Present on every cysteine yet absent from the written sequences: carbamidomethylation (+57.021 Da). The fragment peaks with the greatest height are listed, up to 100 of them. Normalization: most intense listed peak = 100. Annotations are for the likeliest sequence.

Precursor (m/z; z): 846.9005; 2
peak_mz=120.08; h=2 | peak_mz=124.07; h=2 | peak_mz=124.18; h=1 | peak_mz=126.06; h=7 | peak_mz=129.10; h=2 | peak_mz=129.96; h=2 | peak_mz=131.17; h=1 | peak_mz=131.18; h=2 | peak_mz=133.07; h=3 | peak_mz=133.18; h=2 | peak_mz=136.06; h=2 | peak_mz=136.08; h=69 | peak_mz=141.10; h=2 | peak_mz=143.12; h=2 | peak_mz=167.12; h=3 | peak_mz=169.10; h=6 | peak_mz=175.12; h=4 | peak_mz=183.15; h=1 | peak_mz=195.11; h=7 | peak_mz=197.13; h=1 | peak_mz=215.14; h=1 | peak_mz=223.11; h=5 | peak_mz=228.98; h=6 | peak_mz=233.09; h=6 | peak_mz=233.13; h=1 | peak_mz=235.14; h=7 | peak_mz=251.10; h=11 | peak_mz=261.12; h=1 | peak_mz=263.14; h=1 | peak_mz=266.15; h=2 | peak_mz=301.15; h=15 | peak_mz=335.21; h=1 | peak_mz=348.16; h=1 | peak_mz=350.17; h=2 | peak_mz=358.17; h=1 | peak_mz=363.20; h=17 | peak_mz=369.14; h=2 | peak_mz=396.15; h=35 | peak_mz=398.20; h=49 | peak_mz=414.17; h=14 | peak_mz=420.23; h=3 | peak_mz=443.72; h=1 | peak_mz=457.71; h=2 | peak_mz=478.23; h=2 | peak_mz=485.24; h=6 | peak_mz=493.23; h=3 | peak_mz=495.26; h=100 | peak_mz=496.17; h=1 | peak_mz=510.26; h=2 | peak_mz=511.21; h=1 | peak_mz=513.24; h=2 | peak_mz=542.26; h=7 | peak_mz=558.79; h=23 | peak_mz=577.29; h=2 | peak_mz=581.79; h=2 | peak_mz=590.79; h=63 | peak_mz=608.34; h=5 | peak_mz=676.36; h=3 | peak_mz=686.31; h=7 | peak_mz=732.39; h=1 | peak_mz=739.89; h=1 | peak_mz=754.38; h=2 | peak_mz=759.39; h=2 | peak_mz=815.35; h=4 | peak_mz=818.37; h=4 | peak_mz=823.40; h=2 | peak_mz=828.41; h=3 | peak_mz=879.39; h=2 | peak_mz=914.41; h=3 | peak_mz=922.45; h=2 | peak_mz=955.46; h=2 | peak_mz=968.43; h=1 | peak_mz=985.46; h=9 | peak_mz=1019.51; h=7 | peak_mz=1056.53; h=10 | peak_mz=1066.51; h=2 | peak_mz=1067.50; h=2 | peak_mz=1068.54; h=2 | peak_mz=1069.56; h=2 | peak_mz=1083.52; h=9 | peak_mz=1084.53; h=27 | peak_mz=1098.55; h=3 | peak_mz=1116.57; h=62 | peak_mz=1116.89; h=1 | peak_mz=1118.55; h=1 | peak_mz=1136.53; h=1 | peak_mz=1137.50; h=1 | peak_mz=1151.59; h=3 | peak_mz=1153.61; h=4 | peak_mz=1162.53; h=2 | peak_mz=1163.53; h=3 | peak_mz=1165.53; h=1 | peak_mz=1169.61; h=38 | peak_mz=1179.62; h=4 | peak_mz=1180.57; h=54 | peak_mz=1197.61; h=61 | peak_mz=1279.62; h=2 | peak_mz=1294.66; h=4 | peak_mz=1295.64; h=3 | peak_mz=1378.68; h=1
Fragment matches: y1 +R (175.12) | y3 +TS (363.20) | y4 +D (478.23) | y5 +V (577.29) | y6 +V (676.36) | y7 +M[Oxidation] (823.40) | y9 +PY (1083.52) | y9^2 (542.26) | y10 +P (1180.57) | y10^2 (590.79) | y11 +V (1279.62) | b2 +YS (251.10) | b3 +Y (414.17) | b4 +V (513.24) | y8-H2O (968.43) | y9-CH4SO (1019.51) | y9-NH3 (1066.51) | y9-CH4SO^2 (510.26) | y10-CH4SO (1116.57) | y10-NH3 (1163.53) | y10-CH4SO^2 (558.79) | y10-H2O^2 (581.79) | b2-H2O (233.09) | b3-H2O (396.15) | a2 (223.11) | a4 (485.24) | int(SYV) (350.17) | int(PPY) (358.17) | Imm-Y (136.08) | y9-NH3 isotope (1067.50)
Matches:
1. YSYVPPYM[Oxidation]VVDTSR | 0.99
Modified residues: oxidation on M8 | Bond coverage: 10 of 13 | Order taken from the database: Y1-S2, P6-Y7, T12-S13

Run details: Experimental condition: organism: Metallosphaera javensis; material: whole cells; treatment: none (host monoculture). The proteins were cleaved with trypsin. These are HCD spectra acquired on Orbitrap Exploris 480.